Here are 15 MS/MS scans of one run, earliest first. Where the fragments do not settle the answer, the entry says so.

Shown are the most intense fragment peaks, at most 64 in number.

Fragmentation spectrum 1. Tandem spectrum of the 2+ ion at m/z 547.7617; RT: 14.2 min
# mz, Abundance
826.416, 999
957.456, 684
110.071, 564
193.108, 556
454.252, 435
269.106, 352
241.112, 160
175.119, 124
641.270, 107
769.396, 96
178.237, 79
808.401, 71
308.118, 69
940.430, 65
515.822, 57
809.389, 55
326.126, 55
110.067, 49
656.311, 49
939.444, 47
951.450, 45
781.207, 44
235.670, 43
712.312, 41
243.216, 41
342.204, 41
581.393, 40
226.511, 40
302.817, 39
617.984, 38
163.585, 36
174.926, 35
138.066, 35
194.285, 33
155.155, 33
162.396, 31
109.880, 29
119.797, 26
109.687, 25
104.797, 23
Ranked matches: {"HMGLSDHAAR": 0.99}
Calculated monoisotopic mass: 1093.5087 Da
Precursor mass error: +0.1 ppm
Matched intensity: 73%
Peak annotations: 175.119 -> y1 | 454.252 -> y4 | 656.311 -> y6 | 769.396 -> y7 | 826.416 -> y8 | 957.456 -> y9 | 269.106 -> b2 | 326.126 -> b3 | 641.270 -> b6 | 808.401 -> y8-H2O | 809.389 -> y8-NH3 | 939.444 -> y9-H2O | 940.430 -> y9-NH3 | 308.118 -> b3-H2O | 241.112 -> a2 | 110.071 -> imm. H

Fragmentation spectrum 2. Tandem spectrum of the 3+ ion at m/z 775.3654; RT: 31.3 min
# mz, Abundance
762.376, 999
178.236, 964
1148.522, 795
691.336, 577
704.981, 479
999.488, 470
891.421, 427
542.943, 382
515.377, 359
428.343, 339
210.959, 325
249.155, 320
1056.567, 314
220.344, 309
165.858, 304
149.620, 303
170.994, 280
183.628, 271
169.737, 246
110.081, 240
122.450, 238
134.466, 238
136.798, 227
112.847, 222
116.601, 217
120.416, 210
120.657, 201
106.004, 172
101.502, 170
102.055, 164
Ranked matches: {"AYREELEEQLGPM[Oxidation]ASETQAR": 0.55}
Peak annotations: 691.336 -> y6 | 762.376 -> b6 | 891.421 -> b7 | 1148.522 -> b9 | 999.488 -> y10-CH4SO | 102.055 -> imm. E

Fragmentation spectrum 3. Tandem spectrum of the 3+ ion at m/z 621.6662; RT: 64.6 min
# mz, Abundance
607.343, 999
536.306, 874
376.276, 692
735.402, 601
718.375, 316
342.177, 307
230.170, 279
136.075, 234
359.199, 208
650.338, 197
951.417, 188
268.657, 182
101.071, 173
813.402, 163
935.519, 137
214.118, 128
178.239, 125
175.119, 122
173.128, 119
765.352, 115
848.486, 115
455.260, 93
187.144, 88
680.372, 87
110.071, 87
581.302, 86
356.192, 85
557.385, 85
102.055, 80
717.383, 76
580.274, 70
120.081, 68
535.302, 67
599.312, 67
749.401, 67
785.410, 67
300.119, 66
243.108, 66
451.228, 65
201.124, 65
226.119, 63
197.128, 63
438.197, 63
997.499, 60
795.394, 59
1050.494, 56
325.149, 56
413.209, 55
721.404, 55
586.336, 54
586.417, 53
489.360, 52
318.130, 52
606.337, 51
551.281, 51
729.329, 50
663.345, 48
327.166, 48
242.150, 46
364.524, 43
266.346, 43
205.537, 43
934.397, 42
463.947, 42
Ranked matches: {"VNQIGSVTESLQAC[Carbamidomethyl]K[TMT6plex]": 0.65, "VNQIGSVTESIQAC[Carbamidomethyl]K[TMT6plex]": 0.35}
Leucine and isoleucine cannot be told apart here.
Peak annotations (top candidate): 376.276 -> y1 | 536.306 -> y2 | 268.657 -> y2²⁺ | 607.343 -> y3 | 735.402 -> y4 | 848.486 -> y5 | 935.519 -> y6 | 214.118 -> b2 | 342.177 -> b3 | 455.260 -> b4 | 599.312 -> b6 | 718.375 -> y4-NH3 | 325.149 -> b3-NH3 | 581.302 -> b6-H2O | 680.372 -> b7-H2O | 997.499 -> b10-H2O | 173.128 -> VT-CO internal | 201.124 -> VT internal | 242.150 -> QI internal | 243.108 -> NQ internal | 300.119 -> TES-H2O internal | 318.130 -> TES internal | 356.192 -> NQI internal | 101.071 -> imm. Q | 102.055 -> imm. E | 230.170 -> cleaved tag

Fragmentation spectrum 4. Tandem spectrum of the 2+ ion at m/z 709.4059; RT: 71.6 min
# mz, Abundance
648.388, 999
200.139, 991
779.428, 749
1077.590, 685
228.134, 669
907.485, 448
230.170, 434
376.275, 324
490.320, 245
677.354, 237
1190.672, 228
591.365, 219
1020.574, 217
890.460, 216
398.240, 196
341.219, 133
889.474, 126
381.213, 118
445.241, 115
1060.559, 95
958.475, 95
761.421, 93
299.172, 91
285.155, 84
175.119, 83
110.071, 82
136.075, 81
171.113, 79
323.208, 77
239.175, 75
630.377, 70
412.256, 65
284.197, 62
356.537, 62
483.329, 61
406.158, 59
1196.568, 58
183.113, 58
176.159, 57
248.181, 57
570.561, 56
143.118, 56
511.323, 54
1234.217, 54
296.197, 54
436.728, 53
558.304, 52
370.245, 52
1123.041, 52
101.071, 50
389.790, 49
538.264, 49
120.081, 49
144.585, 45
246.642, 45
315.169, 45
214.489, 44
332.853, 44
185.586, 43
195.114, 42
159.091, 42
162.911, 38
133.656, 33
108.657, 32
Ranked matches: {"NIIGLQMGTNK[TMT6plex]": 0.99}
Calculated monoisotopic mass: 1416.7962 Da
Precursor mass error: +0.8 ppm
Matched intensity: 80%
Peak annotations: 376.275 -> y1 | 490.320 -> y2 | 591.365 -> y3 | 648.388 -> y4 | 779.428 -> y5 | 907.485 -> y6 | 1020.574 -> y7 | 1077.590 -> y8 | 1190.672 -> y9 | 228.134 -> b2 | 341.219 -> b3 | 398.240 -> b4 | 511.323 -> b5 | 630.377 -> y4-H2O | 761.421 -> y5-H2O | 889.474 -> y6-H2O | 890.460 -> y6-NH3 | 445.241 -> y6-H2O²⁺ | 1060.559 -> y8-NH3 | 323.208 -> b3-H2O | 381.213 -> b4-NH3 | 200.139 -> a2 | 370.245 -> a4 | 483.329 -> a5 | 143.118 -> IG-CO internal | 171.113 -> IG internal | 284.197 -> IIG internal | 299.172 -> GLQ internal | 412.256 -> IGLQ internal | 101.071 -> imm. Q | 230.170 -> cleaved tag

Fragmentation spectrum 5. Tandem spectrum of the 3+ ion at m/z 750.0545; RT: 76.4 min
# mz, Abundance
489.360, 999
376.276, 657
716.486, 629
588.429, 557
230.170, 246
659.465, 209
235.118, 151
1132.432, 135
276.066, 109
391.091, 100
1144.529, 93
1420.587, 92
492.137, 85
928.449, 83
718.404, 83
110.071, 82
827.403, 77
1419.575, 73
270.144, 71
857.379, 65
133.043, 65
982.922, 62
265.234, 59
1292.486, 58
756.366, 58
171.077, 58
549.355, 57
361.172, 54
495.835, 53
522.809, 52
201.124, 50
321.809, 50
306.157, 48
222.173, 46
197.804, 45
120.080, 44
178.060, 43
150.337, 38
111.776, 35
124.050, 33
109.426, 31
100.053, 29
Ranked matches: {"STVPHAYATTDC[Carbamidomethyl]DLGAVLK[TMT6plex]": 0.99}
Calculated monoisotopic mass: 2247.1408 Da
Precursor mass error: +0.4 ppm
Matched intensity: 81%
Peak annotations: 376.276 -> y1 | 489.360 -> y2 | 588.429 -> y3 | 659.465 -> y4 | 716.486 -> y5 | 756.366 -> b7 | 827.403 -> b8 | 928.449 -> b9 | 1144.529 -> b11 | 1419.575 -> b13 | 171.077 -> b2-H2O | 270.144 -> b3-H2O | 201.124 -> TV internal | 235.118 -> PH internal | 276.066 -> DC[Carbamidomethyl] internal | 306.157 -> PHA internal | 391.091 -> DC[Carbamidomethyl]D internal | 492.137 -> TDC[Carbamidomethyl]D internal | 110.071 -> imm. H | 133.043 -> imm. C(cam) | 230.170 -> cleaved tag | 1420.587 -> b13 isotope

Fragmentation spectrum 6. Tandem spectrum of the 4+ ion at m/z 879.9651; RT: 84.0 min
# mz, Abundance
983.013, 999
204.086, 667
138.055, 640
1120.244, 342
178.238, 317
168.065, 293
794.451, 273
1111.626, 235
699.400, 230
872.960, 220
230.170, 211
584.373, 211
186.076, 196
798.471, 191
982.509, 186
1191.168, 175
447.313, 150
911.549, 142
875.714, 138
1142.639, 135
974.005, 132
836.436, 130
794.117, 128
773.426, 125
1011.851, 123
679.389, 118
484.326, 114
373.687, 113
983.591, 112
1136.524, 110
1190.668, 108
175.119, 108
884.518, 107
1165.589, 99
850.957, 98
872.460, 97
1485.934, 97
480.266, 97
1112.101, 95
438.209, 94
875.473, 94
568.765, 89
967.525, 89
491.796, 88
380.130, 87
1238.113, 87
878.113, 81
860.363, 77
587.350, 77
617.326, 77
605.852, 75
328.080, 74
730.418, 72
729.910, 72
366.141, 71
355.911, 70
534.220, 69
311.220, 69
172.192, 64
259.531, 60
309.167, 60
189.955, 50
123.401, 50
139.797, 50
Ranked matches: {"[TMT6plex]-SYHEEFNPPK[TMT6plex]EPMK[TMT6plex]DDITGEPLVR isolated at M+1": 0.70}
Peak annotations: 175.119 -> y1 | 484.326 -> y4 | 884.518 -> y8 | 1190.668 -> y17²⁺ | 794.117 -> y17³⁺ | 480.266 -> b2 | 617.326 -> b3 | 309.167 -> b3²⁺ | 373.687 -> b4²⁺ | 438.209 -> b5²⁺ | 1136.524 -> b7 | 568.765 -> b7²⁺ | 878.113 -> b16³⁺ | 230.170 -> cleaved tag | 794.451 -> y17³⁺ isotope | 1191.168 -> y17²⁺ isotope

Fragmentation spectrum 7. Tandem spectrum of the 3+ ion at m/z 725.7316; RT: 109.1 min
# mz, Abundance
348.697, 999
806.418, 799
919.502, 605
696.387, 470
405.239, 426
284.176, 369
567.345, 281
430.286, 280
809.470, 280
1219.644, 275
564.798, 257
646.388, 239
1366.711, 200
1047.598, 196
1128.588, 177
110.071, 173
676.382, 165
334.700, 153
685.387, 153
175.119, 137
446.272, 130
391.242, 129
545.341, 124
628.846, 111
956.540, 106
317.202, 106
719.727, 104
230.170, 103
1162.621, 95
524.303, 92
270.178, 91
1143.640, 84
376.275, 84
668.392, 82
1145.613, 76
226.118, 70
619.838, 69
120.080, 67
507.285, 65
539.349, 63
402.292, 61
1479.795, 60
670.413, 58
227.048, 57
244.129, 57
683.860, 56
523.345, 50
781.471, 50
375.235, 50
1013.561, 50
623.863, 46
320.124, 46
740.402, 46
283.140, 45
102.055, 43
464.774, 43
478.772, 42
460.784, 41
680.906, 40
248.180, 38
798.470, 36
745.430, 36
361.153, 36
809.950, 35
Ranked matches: {"SLHELFGDK[TMT6plex]LC[Carbamidomethyl]TVASLR": 0.99}
Calculated monoisotopic mass: 2174.1721 Da
Precursor mass error: +0.4 ppm
Matched intensity: 33%
Peak annotations: 175.119 -> y1 | 375.235 -> y3 | 446.272 -> y4 | 545.341 -> y5 | 646.388 -> y6 | 806.418 -> y7 | 919.502 -> y8 | 628.846 -> b9²⁺ | 685.387 -> b10²⁺ | 619.838 -> b9-H2O²⁺ | 676.382 -> b10-H2O²⁺ | 719.727 -> precursor-H2O³⁺ | 320.124 -> FGD internal | 361.153 -> C[Carbamidomethyl]TV internal | 102.055 -> imm. E | 110.071 -> imm. H | 120.080 -> imm. F | 230.170 -> cleaved tag

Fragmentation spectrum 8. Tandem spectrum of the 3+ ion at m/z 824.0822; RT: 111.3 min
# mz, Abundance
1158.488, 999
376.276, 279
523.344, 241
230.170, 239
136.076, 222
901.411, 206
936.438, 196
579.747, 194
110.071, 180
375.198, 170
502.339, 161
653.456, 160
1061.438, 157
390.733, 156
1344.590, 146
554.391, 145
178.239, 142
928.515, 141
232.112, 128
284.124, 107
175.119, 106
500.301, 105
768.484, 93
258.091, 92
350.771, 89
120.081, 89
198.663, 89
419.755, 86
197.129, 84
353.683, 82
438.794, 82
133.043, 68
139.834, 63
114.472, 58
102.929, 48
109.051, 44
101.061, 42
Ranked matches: {"K[TMT6plex]PVVDC[Carbamidomethyl]VVSVPC[Carbamidomethyl]FYTDAER": 0.95}
Calculated monoisotopic mass: 2469.2235 Da
Precursor mass error: +0.5 ppm
Matched intensity: 58%
Peak annotations: 175.119 -> y1 | 375.198 -> y3 | 901.411 -> y7 | 1061.438 -> y8 | 1158.488 -> y9 | 579.747 -> y9²⁺ | 1344.590 -> y11 | 554.391 -> b3 | 653.456 -> b4 | 768.484 -> b5 | 928.515 -> b6 | 197.129 -> PV internal | 258.091 -> PC[Carbamidomethyl] internal | 120.081 -> imm. F | 133.043 -> imm. C(cam) | 136.076 -> imm. Y | 230.170 -> cleaved tag

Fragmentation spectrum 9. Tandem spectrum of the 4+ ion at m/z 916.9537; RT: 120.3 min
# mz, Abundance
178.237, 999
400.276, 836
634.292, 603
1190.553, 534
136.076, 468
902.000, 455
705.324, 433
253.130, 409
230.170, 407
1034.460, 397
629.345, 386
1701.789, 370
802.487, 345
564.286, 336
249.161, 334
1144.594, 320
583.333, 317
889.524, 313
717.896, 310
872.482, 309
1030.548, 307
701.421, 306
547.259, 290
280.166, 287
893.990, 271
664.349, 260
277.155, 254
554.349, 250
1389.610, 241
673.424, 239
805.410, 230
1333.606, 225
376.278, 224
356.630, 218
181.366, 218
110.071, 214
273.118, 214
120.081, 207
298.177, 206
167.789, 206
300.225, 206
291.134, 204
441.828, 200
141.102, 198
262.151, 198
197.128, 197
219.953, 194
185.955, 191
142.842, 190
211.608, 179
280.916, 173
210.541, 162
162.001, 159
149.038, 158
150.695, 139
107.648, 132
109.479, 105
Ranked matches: {"[TMT6plex]-GIPGFGNTGNLSSAPVTYPSAGAQGVNNTASGNNSR isolated at M+1": 0.90}
Calculated monoisotopic mass: 3662.7876 Da
Matched intensity: 43%
Peak annotations: 262.151 -> y2 | 547.259 -> y5 | 634.292 -> y6 | 705.324 -> y7 | 1034.460 -> y10 | 1190.553 -> y12 | 1701.789 -> y18 | 400.276 -> b2 | 554.349 -> b4 | 701.421 -> b5 | 872.482 -> b7 | 1030.548 -> b9 | 1144.594 -> b10 | 673.424 -> a5 | 273.118 -> GNT internal | 280.166 -> PVT-H2O internal | 298.177 -> PVT internal | 120.081 -> imm. F | 136.076 -> imm. Y | 230.170 -> cleaved tag

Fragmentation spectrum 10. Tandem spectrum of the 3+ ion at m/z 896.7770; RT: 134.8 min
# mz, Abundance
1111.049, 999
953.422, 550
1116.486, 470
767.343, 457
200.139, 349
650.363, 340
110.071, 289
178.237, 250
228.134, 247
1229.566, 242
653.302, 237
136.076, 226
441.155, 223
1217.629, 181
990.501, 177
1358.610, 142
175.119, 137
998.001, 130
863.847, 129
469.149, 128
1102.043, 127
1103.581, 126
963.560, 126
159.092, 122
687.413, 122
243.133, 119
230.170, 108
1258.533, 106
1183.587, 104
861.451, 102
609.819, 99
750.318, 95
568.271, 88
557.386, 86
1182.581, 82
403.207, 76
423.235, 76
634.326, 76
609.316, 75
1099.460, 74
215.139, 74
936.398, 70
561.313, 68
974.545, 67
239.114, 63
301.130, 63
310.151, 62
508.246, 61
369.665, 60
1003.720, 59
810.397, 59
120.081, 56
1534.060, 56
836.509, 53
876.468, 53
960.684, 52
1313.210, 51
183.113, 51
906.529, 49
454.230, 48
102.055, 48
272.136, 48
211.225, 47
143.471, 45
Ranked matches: {"NIITHAPNLENIELYWNSYNNR": 0.99}
Calculated monoisotopic mass: 2687.3092 Da
Precursor mass error: -0.0 ppm
Matched intensity: 60%
Peak annotations: 175.119 -> y1 | 403.207 -> y3 | 653.302 -> y5 | 767.343 -> y6 | 953.422 -> y7 | 1116.486 -> y8 | 1229.566 -> y9 | 1358.610 -> y10 | 228.134 -> b2 | 650.363 -> b6 | 861.451 -> b8 | 974.545 -> b9 | 1103.581 -> b10 | 1217.629 -> b11 | 609.316 -> b11²⁺ | 272.136 -> y2-NH3 | 750.318 -> y6-NH3 | 936.398 -> y7-NH3 | 1099.460 -> y8-NH3 | 561.313 -> b5-H2O | 200.139 -> a2 | 215.139 -> IT internal | 239.114 -> TH internal | 243.133 -> LE internal | 301.130 -> WN internal | 310.151 -> THA internal | 423.235 -> ITHA internal | 454.230 -> PNLE internal | 568.271 -> PNLEN internal | 102.055 -> imm. E | 110.071 -> imm. H | 136.076 -> imm. Y | 159.092 -> imm. W | 609.819 -> b11²⁺ isotope

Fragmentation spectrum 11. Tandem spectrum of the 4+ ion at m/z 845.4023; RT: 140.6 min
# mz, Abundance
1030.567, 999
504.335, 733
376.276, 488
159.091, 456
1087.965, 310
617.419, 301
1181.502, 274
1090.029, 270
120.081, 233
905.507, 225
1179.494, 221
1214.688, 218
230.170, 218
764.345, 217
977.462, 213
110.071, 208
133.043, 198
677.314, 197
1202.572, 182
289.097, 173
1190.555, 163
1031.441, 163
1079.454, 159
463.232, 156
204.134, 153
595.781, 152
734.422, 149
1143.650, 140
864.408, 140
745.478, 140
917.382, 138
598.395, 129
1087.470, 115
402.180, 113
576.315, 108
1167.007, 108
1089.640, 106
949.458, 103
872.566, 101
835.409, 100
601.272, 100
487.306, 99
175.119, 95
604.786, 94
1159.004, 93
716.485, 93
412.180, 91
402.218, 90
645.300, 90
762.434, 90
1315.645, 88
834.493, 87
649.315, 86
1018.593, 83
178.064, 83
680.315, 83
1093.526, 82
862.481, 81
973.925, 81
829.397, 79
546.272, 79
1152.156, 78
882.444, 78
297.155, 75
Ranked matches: {"[TMT6plex]-GDSGMSWNDINC[Carbamidomethyl]EHLNNWIC[Carbamidomethyl]QIQK[TMT6plex] isolated at M+1": 0.95}
Calculated monoisotopic mass: 3376.5793 Da
Matched intensity: 41%
Peak annotations: 376.276 -> y1 | 504.335 -> y2 | 617.419 -> y3 | 745.478 -> y4 | 905.507 -> y5 | 1018.593 -> y6 | 402.218 -> b2 | 546.272 -> b4 | 677.314 -> b5 | 764.345 -> b6 | 1179.494 -> b9 | 1087.470 -> b17²⁺ | 487.306 -> y2-NH3 | 649.315 -> a5 | 402.180 -> IC[Carbamidomethyl]Q internal | 110.071 -> imm. H | 133.043 -> imm. C(cam) | 159.091 -> imm. W | 230.170 -> cleaved tag | 1087.965 -> b17²⁺ isotope

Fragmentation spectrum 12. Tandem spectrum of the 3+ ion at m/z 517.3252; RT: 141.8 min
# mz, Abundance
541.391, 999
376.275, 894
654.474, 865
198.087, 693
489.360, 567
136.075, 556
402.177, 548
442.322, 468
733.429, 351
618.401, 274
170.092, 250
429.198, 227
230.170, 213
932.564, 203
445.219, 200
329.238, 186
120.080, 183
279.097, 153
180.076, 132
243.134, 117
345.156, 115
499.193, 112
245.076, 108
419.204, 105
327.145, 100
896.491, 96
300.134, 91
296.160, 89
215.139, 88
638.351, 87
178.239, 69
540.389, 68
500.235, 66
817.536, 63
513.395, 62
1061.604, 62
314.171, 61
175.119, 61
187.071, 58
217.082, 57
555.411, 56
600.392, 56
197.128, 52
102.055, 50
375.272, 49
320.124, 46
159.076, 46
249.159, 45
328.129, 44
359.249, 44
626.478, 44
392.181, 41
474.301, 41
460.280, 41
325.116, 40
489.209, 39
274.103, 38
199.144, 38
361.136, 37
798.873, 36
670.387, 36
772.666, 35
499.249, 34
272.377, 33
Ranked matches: {"[TMT6plex]-VLVLYDELK[TMT6plex]": 0.50, "[TMT6plex]-VLVLYDEIK[TMT6plex]": 0.50}
Leucine and isoleucine cannot be told apart here.
Peak annotations (top candidate): 376.275 -> y1 | 489.360 -> y2 | 618.401 -> y3 | 733.429 -> y4 | 896.491 -> y5 | 329.238 -> b1 | 442.322 -> b2 | 541.391 -> b3 | 654.474 -> b4 | 817.536 -> b5 | 932.564 -> b6 | 1061.604 -> b7 | 359.249 -> y1-NH3 | 600.392 -> y3-H2O | 513.395 -> a3 | 626.478 -> a4 | 215.139 -> EL-CO internal | 217.082 -> DE-CO internal | 243.134 -> EL internal | 245.076 -> DE internal | 279.097 -> YD internal | 392.181 -> LYD internal | 102.055 -> imm. E | 136.075 -> imm. Y | 230.170 -> cleaved tag

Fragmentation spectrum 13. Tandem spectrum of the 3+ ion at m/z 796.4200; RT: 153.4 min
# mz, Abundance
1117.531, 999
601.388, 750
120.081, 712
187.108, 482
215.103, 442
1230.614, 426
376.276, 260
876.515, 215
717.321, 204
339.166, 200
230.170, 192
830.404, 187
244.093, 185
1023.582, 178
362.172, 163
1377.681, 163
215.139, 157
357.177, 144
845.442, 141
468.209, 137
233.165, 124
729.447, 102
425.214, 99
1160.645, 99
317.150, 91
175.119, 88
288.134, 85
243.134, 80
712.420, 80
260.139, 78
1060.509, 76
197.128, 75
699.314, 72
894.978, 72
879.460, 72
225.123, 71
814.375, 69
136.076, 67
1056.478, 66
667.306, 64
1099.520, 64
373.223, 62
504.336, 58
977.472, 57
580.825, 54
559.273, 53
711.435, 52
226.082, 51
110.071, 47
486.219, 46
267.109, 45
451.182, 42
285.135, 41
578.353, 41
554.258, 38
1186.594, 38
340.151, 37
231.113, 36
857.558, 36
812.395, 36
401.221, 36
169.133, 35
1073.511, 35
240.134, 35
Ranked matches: {"ELNELVSAIEEHFFQPQK[TMT6plex]": 0.99}
Calculated monoisotopic mass: 2386.2372 Da
Precursor mass error: +0.4 ppm
Matched intensity: 52%
Peak annotations: 376.276 -> y1 | 504.336 -> y2 | 601.388 -> y3 | 729.447 -> y4 | 876.515 -> y5 | 1023.582 -> y6 | 1160.645 -> y7 | 580.825 -> y7²⁺ | 845.442 -> y12²⁺ | 894.978 -> y13²⁺ | 243.134 -> b2 | 357.177 -> b3 | 486.219 -> b4 | 711.435 -> y4-H2O | 712.420 -> y4-NH3 | 225.123 -> b2-H2O | 339.166 -> b3-H2O | 340.151 -> b3-NH3 | 468.209 -> b4-H2O | 215.139 -> a2 | 187.108 -> VS internal | 226.082 -> NE-H2O internal | 244.093 -> NE internal | 267.109 -> EH internal | 285.135 -> HF internal | 110.071 -> imm. H | 120.081 -> imm. F | 230.170 -> cleaved tag

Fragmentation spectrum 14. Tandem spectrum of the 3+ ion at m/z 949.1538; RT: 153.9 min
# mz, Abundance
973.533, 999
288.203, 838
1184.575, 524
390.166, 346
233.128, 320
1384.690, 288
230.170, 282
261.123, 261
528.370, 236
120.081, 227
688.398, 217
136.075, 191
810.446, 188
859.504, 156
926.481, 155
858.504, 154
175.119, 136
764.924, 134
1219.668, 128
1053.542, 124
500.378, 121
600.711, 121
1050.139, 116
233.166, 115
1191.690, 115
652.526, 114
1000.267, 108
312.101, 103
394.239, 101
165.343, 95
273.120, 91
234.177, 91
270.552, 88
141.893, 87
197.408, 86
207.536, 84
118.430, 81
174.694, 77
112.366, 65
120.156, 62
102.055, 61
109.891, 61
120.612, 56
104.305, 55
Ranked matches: {"K[TMT6plex]GIC[Carbamidomethyl]VADPYEVTVMQDFFIDLR": 0.95}
Calculated monoisotopic mass: 2844.4393 Da
Precursor mass error: +0.1 ppm
Matched intensity: 72%
Peak annotations: 175.119 -> y1 | 288.203 -> y2 | 810.446 -> y6 | 1053.542 -> y8 | 1184.575 -> y9 | 1384.690 -> y11 | 528.370 -> b3 | 688.398 -> b4 | 394.239 -> b5²⁺ | 858.504 -> b6 | 973.533 -> b7 | 500.378 -> a3 | 233.128 -> PY-CO internal | 261.123 -> PY internal | 390.166 -> PYE internal | 102.055 -> imm. E | 120.081 -> imm. F | 136.075 -> imm. Y | 230.170 -> cleaved tag | 859.504 -> b6 isotope

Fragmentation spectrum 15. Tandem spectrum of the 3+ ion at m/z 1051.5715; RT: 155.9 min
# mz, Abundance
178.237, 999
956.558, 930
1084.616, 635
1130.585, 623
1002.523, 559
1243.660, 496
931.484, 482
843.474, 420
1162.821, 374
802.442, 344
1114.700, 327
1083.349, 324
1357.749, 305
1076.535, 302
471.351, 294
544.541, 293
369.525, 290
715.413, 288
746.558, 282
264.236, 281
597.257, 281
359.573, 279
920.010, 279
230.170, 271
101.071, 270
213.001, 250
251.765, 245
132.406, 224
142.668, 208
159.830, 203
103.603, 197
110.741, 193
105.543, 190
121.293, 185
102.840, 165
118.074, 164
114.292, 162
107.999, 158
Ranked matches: {"K[TMT6plex]LEDQLQGGQLEEVILQAENELSLAR": 0.90}
Calculated monoisotopic mass: 3151.6928 Da
Precursor mass error: -0.0 ppm
Matched intensity: 44%
Peak annotations: 802.442 -> y7 | 931.484 -> y8 | 1002.523 -> y9 | 1130.585 -> y10 | 1243.660 -> y11 | 471.351 -> b2 | 715.413 -> b4 | 843.474 -> b5 | 956.558 -> b6 | 1084.616 -> b7 | 101.071 -> imm. Q | 230.170 -> cleaved tag

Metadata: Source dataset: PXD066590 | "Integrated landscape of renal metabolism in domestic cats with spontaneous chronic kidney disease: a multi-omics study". Taxonomy: Felis catus. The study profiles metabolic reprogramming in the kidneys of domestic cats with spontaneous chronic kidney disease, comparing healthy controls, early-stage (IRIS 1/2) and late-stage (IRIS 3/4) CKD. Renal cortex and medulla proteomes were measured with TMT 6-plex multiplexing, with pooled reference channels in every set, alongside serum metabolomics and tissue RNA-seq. Proteins were digested with trypsin. The mass spectrometer was Orbitrap Fusion Lumos.